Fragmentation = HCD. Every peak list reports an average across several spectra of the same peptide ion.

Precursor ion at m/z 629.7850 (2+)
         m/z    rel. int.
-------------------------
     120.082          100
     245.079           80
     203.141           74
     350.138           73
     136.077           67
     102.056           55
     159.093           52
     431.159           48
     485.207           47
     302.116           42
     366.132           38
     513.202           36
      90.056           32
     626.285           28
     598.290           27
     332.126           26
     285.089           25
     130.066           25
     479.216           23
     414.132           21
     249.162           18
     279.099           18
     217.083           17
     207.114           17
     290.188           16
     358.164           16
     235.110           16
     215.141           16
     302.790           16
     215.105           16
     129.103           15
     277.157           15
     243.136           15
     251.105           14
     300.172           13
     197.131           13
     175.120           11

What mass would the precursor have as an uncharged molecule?
1257.555 Da, calculated as (m/z − 1.00728) × 2.

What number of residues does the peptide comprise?
A total of 10 residues.

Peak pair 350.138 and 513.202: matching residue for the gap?
The peaks are 163.064 apart, matching tyrosine (Y) with residue mass 163.063.

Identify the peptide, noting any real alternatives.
{"FSDYIWDELA": "99%"}

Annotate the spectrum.
120.082  immonium F
245.079  int DE
203.141  y_2
350.138  b_3
136.077  immonium Y
102.056  immonium E
159.093  immonium W
431.159  int WDE
485.207  a_4
302.116  int WD
366.132  int SDY
513.202  b_4
90.056  y_1
626.285  b_5
598.290  a_5
332.126  b_3-H2O
479.216  int SDYI
249.162  int YI-CO
279.099  int DY
217.083  int DE-CO
207.114  a_2
358.164  int DEL
235.110  b_2
215.141  int EL-CO
277.157  int YI
243.136  int EL
251.105  int DY-CO
300.172  int IW

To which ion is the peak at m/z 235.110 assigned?
The identity of the m/z 235.110 peak is b_2: the first 2 residues (FS), charge 1+.

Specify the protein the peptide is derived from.
Type I restriction enzyme EcoKI endonuclease subunit (hsdR, P08956), residues 1161 to 1170.

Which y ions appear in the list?
y1 and y2.

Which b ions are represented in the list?
b2, b3, b4 and b5.